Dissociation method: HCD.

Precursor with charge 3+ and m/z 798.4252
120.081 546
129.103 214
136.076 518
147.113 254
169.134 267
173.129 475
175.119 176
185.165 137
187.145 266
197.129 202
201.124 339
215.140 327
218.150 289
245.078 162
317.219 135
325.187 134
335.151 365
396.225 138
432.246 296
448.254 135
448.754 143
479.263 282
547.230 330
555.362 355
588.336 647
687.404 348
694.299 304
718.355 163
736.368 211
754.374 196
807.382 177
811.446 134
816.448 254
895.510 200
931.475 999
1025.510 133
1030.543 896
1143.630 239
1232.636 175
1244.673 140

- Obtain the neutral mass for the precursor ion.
  (m/z − 1.00728) × 3 = 2392.254 Da.

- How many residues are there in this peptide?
  The peptide has 24 residues.

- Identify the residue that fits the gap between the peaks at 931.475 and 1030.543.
  They sit 99.068 apart, and that matches valine (V) (residue mass 99.068).

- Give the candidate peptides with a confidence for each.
  LTTSFGFPVGAATLVDEVGVDVAK
Confidence in the match: 99%
Other possibilities: none close

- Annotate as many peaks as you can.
  y1 147.113; y2 218.150; y3 317.219; y4 432.246; y6 588.336; y7 687.404; y8 816.448; y9 931.475; y10 1030.543; y11 1143.630; y12 1244.673; b2 215.140; b7 754.374; y1-H2O 129.103; y2-NH3 201.124; y17-H2O^2+ 811.446; b2-H2O 197.129; b7-H2O 736.368; b13-H2O 1232.636; a2 187.145; internal-DE 245.078; internal-PVGA 325.187; internal-PVGAA 396.225; imm F 120.081

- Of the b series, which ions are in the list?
  b2 and b7.

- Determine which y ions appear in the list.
  y1, y2, y3, y4, y6, y7, y8, y9, y10, y11 and y12.